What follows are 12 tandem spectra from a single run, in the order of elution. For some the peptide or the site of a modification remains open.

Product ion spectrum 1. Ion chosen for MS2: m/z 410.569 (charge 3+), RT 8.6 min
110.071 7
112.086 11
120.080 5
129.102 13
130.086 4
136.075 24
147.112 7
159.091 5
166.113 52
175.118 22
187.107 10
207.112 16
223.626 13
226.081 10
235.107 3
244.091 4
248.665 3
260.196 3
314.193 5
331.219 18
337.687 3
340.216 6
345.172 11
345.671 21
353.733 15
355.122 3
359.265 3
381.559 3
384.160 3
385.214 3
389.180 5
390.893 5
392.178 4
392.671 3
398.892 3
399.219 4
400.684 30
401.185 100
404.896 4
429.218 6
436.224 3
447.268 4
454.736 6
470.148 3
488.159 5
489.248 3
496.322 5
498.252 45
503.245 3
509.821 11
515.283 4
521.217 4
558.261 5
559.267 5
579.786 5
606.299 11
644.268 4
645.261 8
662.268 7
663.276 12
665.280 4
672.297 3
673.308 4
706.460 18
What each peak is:
147.112 y1
260.196 y2
359.265 y3
496.322 y4
248.665 y4(2+)
706.460 y6
353.733 y6(2+)
509.821 y9(2+)
340.216 y9(3+)
436.224 b8(2+)
129.102 y1-H2O
130.086 y1-NH3
404.896 parent-NH3(3+)
110.071 imm. H
Proposed peptide: N(-nh3)NPSKPLHVIK - outside chance, 20%; or NN(-nh3)PSKPLHVIK - outside chance, 20%
Measured neutral mass: 1228.685 Da

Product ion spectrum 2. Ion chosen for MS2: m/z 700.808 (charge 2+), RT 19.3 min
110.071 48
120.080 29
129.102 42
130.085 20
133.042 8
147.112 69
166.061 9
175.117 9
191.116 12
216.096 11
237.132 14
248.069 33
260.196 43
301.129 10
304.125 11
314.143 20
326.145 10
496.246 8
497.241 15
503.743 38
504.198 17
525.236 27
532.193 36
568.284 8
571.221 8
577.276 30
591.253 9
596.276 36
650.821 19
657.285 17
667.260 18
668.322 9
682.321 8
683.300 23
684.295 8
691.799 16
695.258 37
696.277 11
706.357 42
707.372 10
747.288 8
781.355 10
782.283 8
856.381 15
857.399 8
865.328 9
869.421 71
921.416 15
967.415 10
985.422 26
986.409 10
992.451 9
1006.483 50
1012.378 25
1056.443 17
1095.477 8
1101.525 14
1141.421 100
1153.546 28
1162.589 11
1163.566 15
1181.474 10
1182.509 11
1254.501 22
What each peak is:
147.112 y1
260.196 y2
706.357 y6
869.421 y7
1006.483 y8
503.743 y8(2+)
1153.546 y9
577.276 y9(2+)
657.285 y10(2+)
248.069 b2
532.193 b4
695.258 b5
782.283 b6
1012.378 b8
1141.421 b9
1254.501 b10
129.102 y1-H2O
130.085 y1-NH3
865.328 b7-H2O
504.198 a4
667.260 a5
691.799 parent-H2O(2+)
301.129 internal-HY
110.071 imm. H
120.080 imm. F
133.042 imm. C(cam)
Proposed peptide: SC(cam)FHYSTEEIK - secure, 99%
Modified residues: carbamidomethylation on C2
Elemental formula: C61H89N15O21S
Matched intensity: 64%
Bond coverage: 9 of 10
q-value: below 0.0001
Taxon: Homo sapiens
Measured neutral mass: 1399.601 Da

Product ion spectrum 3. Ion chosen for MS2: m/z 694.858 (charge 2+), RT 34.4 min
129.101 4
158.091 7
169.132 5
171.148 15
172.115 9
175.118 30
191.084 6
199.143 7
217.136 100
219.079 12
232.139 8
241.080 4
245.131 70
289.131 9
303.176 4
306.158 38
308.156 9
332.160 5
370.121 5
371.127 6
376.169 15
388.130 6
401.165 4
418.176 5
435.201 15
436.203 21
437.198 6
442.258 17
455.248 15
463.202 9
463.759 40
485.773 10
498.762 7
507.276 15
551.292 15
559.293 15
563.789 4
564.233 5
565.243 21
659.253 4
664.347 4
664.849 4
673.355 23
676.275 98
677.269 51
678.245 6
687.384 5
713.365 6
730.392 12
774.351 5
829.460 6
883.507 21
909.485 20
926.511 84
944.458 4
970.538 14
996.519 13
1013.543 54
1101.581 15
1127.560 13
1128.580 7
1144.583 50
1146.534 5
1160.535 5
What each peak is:
175.118 y1
232.139 y2
559.293 y5
730.392 y6
829.460 y7
926.511 y8
463.759 y8(2+)
1013.543 y9
507.276 y9(2+)
1144.583 y10
245.131 b2
376.169 b3
463.202 b4
944.458 b8
158.091 y1-NH3
713.365 y6-NH3
909.485 y8-NH3
455.248 y8-NH3(2+)
996.519 y9-NH3
498.762 y9-NH3(2+)
1127.560 y10-NH3
563.789 y10-H2O(2+)
217.136 a2
191.084 internal-MS-CO
219.079 internal-MS
332.160 internal-IMS
Proposed peptide: MIMSPVK(carb)NNVGR - probable, 90%
Modified residues: carbamylation on K7
Elemental formula: C57H101N19O17S2
Matched intensity: 55%
Bond coverage: 9 of 11
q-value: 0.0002
Taxon: Homo sapiens
Measured neutral mass: 1387.701 Da

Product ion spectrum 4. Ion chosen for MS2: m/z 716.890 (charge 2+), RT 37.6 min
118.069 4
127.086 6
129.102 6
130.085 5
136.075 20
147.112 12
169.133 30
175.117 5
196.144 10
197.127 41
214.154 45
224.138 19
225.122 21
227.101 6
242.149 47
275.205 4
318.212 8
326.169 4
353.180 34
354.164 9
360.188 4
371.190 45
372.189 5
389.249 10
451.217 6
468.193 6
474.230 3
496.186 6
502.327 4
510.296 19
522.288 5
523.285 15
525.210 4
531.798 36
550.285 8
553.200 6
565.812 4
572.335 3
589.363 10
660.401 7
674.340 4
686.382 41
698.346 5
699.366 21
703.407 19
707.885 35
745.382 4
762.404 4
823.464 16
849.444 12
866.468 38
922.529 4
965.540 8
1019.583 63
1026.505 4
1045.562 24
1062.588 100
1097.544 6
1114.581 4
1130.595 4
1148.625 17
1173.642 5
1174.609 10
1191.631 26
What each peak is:
147.112 y1
318.212 y2
389.249 y3
502.327 y4
589.363 y5
703.407 y6
866.468 y7
965.540 y8
1062.588 y9
531.798 y9(2+)
1191.631 y10
242.149 b2
371.190 b3
129.102 y1-H2O
130.085 y1-NH3
572.335 y5-NH3
686.382 y6-NH3
849.444 y7-NH3
1045.562 y9-NH3
523.285 y9-NH3(2+)
1174.609 y10-NH3
224.138 b2-H2O
225.122 b2-NH3
353.180 b3-H2O
354.164 b3-NH3
451.217 b4-NH3
550.285 b5-NH3
214.154 a2
707.885 parent-H2O(2+)
169.133 internal-PV-CO
197.127 internal-PV
227.101 internal-EP
326.169 internal-EPV
360.188 internal-PVY
474.230 internal-PVYN
136.075 imm. Y
Proposed peptide: QLEPVYNSLAK(carb)K - probable, 90%
Modified residues: carbamylation on K11
Elemental formula: C64H105N17O20
Matched intensity: 75%
Bond coverage: 10 of 11
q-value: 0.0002
Taxon: Homo sapiens
Measured neutral mass: 1431.765 Da

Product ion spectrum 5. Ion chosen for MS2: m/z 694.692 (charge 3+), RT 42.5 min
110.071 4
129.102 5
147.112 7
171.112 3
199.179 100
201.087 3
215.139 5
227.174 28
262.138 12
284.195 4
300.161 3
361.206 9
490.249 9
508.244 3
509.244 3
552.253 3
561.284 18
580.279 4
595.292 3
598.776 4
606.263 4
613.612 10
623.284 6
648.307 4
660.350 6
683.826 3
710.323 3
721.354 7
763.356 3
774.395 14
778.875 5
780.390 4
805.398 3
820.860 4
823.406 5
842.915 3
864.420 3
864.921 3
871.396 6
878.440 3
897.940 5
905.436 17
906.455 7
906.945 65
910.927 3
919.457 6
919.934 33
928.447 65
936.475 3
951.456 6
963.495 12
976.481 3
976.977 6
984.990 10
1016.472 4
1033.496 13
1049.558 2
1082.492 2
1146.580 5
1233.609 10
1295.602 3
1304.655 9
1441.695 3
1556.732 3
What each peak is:
147.112 y1
262.138 y2
361.206 y3
490.249 y4
561.284 y5
660.350 y6
774.395 y7
905.436 y8
1033.496 y9
1146.580 y10
1233.609 y11
1304.655 y12
1441.695 y13
721.354 y13(2+)
1556.732 y14
778.875 y14(2+)
864.420 y15(2+)
928.447 y17(2+)
984.990 y18(2+)
227.174 b2
284.195 b3
936.475 b9
1049.558 b10
129.102 y1-H2O
1016.472 y9-NH3
508.244 y9-H2O(2+)
919.934 y17-NH3(2+)
976.481 y18-NH3(2+)
919.457 b9-NH3
199.179 a2
171.112 internal-IG
201.087 internal-AE
110.071 imm. H
864.921 y15(2+) isotope
976.977 y18-NH3(2+) isotope
Proposed peptide: IIGAK(carb)DHASIQMNVAEVDK - probable, 90%
Modified residues: carbamylation on K5
Elemental formula: C88H148N26O30S
Matched intensity: 70%
Bond coverage: 18 of 18
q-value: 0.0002
Taxon: Homo sapiens
Measured neutral mass: 2081.054 Da

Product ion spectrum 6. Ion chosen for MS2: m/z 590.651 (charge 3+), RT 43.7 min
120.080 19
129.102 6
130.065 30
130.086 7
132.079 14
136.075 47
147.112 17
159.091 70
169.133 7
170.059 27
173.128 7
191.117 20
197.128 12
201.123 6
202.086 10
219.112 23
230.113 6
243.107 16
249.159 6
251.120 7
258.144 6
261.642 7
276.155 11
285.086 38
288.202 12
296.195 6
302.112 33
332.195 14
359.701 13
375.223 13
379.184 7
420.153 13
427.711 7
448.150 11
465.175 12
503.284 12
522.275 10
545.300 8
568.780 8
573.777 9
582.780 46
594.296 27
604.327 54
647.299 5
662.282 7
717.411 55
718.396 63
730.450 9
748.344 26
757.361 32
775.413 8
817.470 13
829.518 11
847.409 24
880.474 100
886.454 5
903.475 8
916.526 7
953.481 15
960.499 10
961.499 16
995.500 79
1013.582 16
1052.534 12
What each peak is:
522.275 y4
261.642 y4(2+)
718.396 y6
359.701 y6(2+)
817.470 y7
916.526 y8
1013.582 y9
594.296 b5
757.361 b6
379.184 b6(2+)
427.711 b7(2+)
953.481 b8
1052.534 b9
604.327 y5-NH3
296.195 internal-PVV
136.075 imm. Y
Proposed peptide: RDPPQYPVVPVHLD(-h2o)R - outside chance, 35%
Measured neutral mass: 1768.931 Da

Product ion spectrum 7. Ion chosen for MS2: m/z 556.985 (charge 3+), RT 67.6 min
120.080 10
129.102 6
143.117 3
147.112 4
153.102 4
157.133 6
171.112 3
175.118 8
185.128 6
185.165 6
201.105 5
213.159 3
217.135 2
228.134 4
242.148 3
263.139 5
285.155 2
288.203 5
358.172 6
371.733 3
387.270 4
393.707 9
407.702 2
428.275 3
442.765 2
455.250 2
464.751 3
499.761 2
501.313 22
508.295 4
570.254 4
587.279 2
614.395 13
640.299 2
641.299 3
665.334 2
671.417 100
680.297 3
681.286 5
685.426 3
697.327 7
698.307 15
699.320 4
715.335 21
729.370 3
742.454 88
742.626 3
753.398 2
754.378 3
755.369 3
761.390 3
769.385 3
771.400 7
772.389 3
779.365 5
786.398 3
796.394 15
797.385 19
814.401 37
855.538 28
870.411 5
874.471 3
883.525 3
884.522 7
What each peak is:
175.118 y1
288.203 y2
387.270 y3
501.313 y4
614.395 y5
671.417 y6
742.454 y7
371.733 y7(2+)
855.538 y8
428.275 y8(2+)
587.279 b5
715.335 b7
358.172 b7(2+)
814.401 b8
407.702 b8(2+)
499.761 b10(2+)
570.254 b5-NH3
640.299 b6-H2O
697.327 b7-H2O
698.307 b7-NH3
796.394 b8-H2O
797.385 b8-NH3
143.117 internal-GL-CO
157.133 internal-IA-CO
171.112 internal-GL
185.128 internal-IA
185.165 internal-VI-CO
213.159 internal-VI
228.134 internal-LN
242.148 internal-IAG
285.155 internal-GLN
Proposed peptide: (carb)-QATKDAGVIAGLNVLR - uncertain, 55%; or QATK(carb)DAGVIAGLNVLR - outside chance, 30%
Measured neutral mass: 1667.933 Da

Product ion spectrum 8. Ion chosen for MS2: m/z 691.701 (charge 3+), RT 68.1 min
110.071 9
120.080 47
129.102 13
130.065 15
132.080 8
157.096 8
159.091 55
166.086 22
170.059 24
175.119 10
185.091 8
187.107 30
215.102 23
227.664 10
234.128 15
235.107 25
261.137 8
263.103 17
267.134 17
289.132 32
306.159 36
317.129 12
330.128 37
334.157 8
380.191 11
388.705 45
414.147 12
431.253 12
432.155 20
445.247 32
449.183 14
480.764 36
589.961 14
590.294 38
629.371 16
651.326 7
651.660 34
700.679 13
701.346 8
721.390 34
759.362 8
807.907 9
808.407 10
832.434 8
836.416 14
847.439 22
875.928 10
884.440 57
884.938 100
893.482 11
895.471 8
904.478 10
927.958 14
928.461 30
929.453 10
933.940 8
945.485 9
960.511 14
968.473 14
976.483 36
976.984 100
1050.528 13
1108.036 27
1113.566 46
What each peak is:
166.086 y1
267.134 y2
721.390 y6
1113.566 y10
388.705 b7(2+)
445.247 b8(2+)
480.764 b9(2+)
847.439 b16(2+)
380.191 b7-NH3(2+)
895.471 b17-NH3(2+)
110.071 imm. H
120.080 imm. F
Proposed peptide: KPADLHNLAPGTHPPFLTF - probable, 90%
Modified residues: none
Elemental formula: C98H145N25O25
Matched intensity: 23%
Bond coverage: 7 of 18
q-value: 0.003
Taxon: Homo sapiens
Measured neutral mass: 2072.081 Da

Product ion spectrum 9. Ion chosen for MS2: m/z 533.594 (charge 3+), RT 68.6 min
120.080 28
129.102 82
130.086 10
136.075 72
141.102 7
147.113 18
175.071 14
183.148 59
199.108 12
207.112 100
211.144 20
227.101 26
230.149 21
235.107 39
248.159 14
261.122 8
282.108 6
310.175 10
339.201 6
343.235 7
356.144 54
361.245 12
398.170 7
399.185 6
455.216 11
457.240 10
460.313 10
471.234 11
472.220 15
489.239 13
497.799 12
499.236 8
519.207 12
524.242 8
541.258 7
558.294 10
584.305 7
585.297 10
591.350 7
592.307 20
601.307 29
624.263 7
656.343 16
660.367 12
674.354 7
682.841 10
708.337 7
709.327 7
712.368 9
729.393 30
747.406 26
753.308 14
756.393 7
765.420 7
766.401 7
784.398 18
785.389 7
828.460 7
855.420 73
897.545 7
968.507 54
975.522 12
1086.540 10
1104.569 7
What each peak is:
147.113 y1
248.159 y2
361.245 y3
460.313 y4
591.350 y5
660.367 y6
747.406 y7
975.522 y9
1104.569 y10
601.307 y11(2+)
682.841 y12(2+)
235.107 b2
398.170 b3
624.263 b5
753.308 b6
129.102 y1-H2O
130.086 y1-NH3
230.149 y2-H2O
343.235 y3-H2O
729.393 y7-H2O
828.460 y8-H2O
1086.540 y10-H2O
592.307 y11-H2O(2+)
207.112 a2
199.108 internal-PE-CO
227.101 internal-PE
261.122 internal-YP
356.144 internal-PEE
455.216 internal-PEEV
519.207 internal-YPEE
120.080 imm. F
136.075 imm. Y
Proposed peptide: SFYPEEVSS(-h2o)MVLTK - probable, 85%; or SFYPEEVS(-h2o)SMVLTK - outside chance, 5%
Modified residues: dehydration on S9
Elemental formula: C73H111N15O23S
Matched intensity: 61%
Bond coverage: 12 of 13
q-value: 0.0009
Taxon: Homo sapiens
Measured neutral mass: 1597.760 Da

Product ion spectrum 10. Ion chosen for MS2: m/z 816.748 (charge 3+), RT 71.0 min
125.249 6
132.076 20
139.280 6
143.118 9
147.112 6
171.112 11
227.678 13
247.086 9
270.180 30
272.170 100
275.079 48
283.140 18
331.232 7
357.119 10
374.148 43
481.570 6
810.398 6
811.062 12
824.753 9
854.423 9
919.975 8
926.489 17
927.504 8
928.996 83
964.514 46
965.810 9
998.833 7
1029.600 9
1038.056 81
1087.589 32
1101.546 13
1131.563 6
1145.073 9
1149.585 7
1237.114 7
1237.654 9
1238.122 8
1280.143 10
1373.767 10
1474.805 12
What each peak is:
147.112 y1
331.232 y3
1029.600 y10
1373.767 y13
1474.805 y14
928.996 y18(2+)
964.514 y19(2+)
1038.056 y20(2+)
1087.589 y21(2+)
275.079 b2
374.148 b3
357.119 b3-NH3
247.086 a2
811.062 parent-NH3(3+)
Proposed peptide: NC(cam)VFAPADVTSEKDVQTALALAK - probable, 90%
Modified residues: carbamidomethylation on C2
Elemental formula: C106H174N28O36S
Matched intensity: 53%
Bond coverage: 9 of 22
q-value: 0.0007
Taxon: Homo sapiens
Measured neutral mass: 2447.222 Da

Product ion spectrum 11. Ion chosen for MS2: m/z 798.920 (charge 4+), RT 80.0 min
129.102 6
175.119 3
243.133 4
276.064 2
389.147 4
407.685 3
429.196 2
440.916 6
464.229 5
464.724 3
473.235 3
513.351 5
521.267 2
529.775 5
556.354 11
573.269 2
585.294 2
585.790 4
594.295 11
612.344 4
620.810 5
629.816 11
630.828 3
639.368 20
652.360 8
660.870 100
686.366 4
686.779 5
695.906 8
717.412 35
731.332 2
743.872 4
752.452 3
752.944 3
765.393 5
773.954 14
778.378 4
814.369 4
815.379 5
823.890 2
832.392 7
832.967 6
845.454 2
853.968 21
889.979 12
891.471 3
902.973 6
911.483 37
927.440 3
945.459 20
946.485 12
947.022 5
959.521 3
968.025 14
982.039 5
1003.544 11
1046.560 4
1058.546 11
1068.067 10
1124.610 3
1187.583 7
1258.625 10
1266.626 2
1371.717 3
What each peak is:
175.119 y1
556.354 y4
612.344 y10(2+)
660.870 y11(2+)
440.916 y11(3+)
717.412 y12(2+)
773.954 y13(2+)
853.968 y14(2+)
911.483 y15(2+)
968.025 y16(2+)
1003.544 y17(2+)
1068.067 y18(2+)
1124.610 y19(2+)
573.269 b6
731.332 b8
945.459 b10
473.235 b10(2+)
1058.546 b11
529.775 b11(2+)
1187.583 b12
594.295 b12(2+)
1258.625 b13
629.816 b13(2+)
1371.717 b14
686.366 b14(2+)
743.872 b15(2+)
823.890 b16(2+)
652.360 y11-NH3(2+)
845.454 y14-NH3(2+)
902.973 y15-NH3(2+)
959.521 y16-NH3(2+)
814.369 b9-H2O
407.685 b9-H2O(2+)
927.440 b10-H2O
464.229 b10-H2O(2+)
464.724 b10-NH3(2+)
521.267 b11-NH3(2+)
585.294 b12-H2O(2+)
585.790 b12-NH3(2+)
620.810 b13-H2O(2+)
815.379 b16-NH3(2+)
243.133 internal-LE
276.064 internal-DC(cam)
389.147 internal-LDC(cam)
429.196 internal-EALD
Proposed peptide: KDGNASGTTLLEALDC(cam)ILPPTRPTDK(carb)PLR - probable, 85%
Modified residues: carbamidomethylation on C16 and carbamylation on K26
Elemental formula: C136H230N40O46S
Matched intensity: 79%
Bond coverage: 14 of 28
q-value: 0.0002
Measured neutral mass: 3191.651 Da

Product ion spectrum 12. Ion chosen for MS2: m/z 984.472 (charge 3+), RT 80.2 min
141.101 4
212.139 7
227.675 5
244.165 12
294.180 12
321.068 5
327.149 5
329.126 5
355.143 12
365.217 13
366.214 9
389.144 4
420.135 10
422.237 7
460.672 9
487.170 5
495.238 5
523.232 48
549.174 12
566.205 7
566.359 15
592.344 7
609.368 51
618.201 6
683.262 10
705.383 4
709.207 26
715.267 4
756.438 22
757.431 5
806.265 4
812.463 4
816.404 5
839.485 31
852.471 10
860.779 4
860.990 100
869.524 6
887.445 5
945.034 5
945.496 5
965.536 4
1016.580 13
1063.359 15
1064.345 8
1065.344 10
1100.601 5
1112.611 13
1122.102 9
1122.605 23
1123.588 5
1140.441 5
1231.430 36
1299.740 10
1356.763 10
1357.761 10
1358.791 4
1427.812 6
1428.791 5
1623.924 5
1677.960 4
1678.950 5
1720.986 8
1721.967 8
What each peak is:
244.165 y2
609.368 y5
756.438 y6
869.524 y7
1016.580 y8
1299.740 y11
1356.763 y12
1427.812 y13
1623.924 y15
812.463 y15(2+)
1720.986 y16
860.990 y16(2+)
945.034 y18(2+)
1122.102 y21(2+)
321.068 b2
420.135 b3
549.174 b4
709.207 b5
806.265 b6
1231.430 b10
592.344 y5-NH3
852.471 y16-NH3(2+)
294.180 internal-PPV
329.126 internal-C(cam)PA
355.143 internal-C(cam)PP
365.217 internal-APPV
366.214 internal-PPK(carb)
422.237 internal-PPVAG
523.232 internal-PPC(cam)PA
1122.605 y21(2+) isotope
1357.761 y12 isotope
Proposed peptide: C(cam)C(cam)VEC(cam)PPC(cam)PAPPVAGPSVFLFPPK(carb)PK - probable, 90%
Modified residues: carbamidomethylation on C1, carbamidomethylation on C2, carbamidomethylation on C5, carbamidomethylation on C8 and carbamylation on K24
Elemental formula: C133H203N33O35S4
Matched intensity: 68%
Bond coverage: 16 of 25
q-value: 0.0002
Taxon: Homo sapiens
Measured neutral mass: 2950.394 Da

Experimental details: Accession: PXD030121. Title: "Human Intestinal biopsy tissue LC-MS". The sample was obtained from Homo sapiens. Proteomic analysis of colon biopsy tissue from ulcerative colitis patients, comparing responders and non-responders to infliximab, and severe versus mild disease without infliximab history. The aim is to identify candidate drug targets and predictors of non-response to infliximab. Biopsy ground in liquid nitrogen, TCA/acetone precipitation, urea solubilisation, reduction/alkylation, trypsin digestion; EASY-nLC 1200 nanoflow LC, Orbitrap Exploris 480, label-free. Sample conditions: material: colon biopsy tissue; clinical group: severe ulcerative colitis; treatment: none (no infliximab history). The digest was prepared with trypsin. Instrument: Orbitrap Exploris 480, HCD.